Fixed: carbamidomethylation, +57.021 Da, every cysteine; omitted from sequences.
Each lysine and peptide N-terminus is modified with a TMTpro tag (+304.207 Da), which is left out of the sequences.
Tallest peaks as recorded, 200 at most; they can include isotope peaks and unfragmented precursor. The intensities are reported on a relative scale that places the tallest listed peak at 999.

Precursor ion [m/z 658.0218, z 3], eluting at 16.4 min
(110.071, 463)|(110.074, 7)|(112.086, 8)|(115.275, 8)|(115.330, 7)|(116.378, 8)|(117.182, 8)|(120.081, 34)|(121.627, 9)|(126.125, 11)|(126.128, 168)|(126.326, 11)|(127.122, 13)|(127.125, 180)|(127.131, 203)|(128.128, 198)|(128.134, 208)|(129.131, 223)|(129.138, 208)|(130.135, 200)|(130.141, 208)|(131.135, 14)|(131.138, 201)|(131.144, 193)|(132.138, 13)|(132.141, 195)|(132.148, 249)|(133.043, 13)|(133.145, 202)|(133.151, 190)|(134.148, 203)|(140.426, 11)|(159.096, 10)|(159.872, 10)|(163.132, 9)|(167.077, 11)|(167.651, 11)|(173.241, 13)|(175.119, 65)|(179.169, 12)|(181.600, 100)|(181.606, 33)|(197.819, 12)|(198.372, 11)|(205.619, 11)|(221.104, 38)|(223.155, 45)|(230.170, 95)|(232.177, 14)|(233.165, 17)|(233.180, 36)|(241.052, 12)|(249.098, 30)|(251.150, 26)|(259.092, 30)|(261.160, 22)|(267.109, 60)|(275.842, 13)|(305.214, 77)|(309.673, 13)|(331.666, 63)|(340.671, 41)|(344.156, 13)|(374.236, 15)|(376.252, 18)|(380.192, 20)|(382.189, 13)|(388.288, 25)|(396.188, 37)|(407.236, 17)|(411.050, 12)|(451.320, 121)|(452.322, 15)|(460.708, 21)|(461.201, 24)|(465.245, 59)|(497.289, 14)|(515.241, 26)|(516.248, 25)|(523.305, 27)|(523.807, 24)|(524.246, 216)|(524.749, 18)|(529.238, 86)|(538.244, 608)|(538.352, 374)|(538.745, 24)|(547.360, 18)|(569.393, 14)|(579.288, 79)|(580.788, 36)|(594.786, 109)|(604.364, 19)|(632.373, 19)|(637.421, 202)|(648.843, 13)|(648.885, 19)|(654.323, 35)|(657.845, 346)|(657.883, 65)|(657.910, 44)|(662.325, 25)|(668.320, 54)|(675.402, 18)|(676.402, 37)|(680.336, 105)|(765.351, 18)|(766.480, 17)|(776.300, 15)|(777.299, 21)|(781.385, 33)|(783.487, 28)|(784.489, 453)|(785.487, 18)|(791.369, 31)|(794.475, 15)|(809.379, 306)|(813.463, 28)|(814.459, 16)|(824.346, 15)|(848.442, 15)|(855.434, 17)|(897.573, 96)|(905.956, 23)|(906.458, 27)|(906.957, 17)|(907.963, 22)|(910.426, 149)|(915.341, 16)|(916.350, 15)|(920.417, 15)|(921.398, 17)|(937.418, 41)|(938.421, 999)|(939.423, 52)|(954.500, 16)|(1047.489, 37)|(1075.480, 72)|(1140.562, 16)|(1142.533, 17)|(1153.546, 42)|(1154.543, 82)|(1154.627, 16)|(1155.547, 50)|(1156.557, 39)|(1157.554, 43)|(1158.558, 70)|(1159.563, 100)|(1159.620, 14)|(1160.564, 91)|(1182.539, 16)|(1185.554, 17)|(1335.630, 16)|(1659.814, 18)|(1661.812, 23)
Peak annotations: 451.320 (y1 +K), 538.352 (y2 +S), 637.421 (y3 +V), 784.489 (y4 +F), 897.573 (y5 +I), 465.245 (b1 +C), 579.288 (b2 +N), 680.336 (b3 +T), 809.379 (b4 +E), 938.421 (b5 +E), 1075.480 (b6 +H), 538.244 (b6^2+), 594.786 (b7^2+ +I), 1335.630 (b8 +F), 668.320 (b8^2+), 766.480 (y4-H2O), 662.325 (b3-H2O), 791.369 (b4-H2O), 920.417 (b5-H2O), 921.398 (b5-NH3), 529.238 (b6-H2O^2+), 781.385 (a4), 910.426 (a5), 1047.489 (a6), 223.155 (int HI-CO), 233.165 (int IF-CO), 249.098 (int EH-H2O), 251.150 (int HI), 259.092 (int EE), 261.160 (int IF), 267.109 (int EH), 380.192 (int EHI), 497.289 (int HIFV), 110.071 (immonium H), 120.081 (immonium F), 133.043 (immonium C(cam)), 305.214 (whole tag), 126.125 (tag reporter), 126.128 (tag reporter), 127.122 (tag reporter), 127.125 (tag reporter), 127.131 (tag reporter), 128.128 (tag reporter), 128.134 (tag reporter), 129.131 (tag reporter), 129.138 (tag reporter), 130.135 (tag reporter), 130.141 (tag reporter), 131.135 (tag reporter), 131.138 (tag reporter), 131.144 (tag reporter), 132.138 (tag reporter), 132.141 (tag reporter), 132.148 (tag reporter), 133.145 (tag reporter), 133.151 (tag reporter), 134.148 (tag reporter), 452.322 (y1 iso1), 538.745 (b6^2+ iso1), 785.487 (y4 iso1), 939.423 (b5 iso1)
Proposed peptide: CNTEEHIFVSK
ID confidence: 99%
Elemental formula: C74[13C]14H140N18[15N]4O26S
Calculated mass: 1971.0381 Da
Explained intensity: 74%
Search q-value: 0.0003
From protein: Lysosome-associated membrane glycoprotein 1 (Lamp1, P11438)
Protein positions: 327-337
Measured neutral mass: 1971.044 Da

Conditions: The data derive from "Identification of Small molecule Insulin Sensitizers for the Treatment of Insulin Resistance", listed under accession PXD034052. The sample derives from Mus musculus. Enzyme used for proteolysis: trypsin. MS/MS on Orbitrap Eclipse, fragmentation by HCD.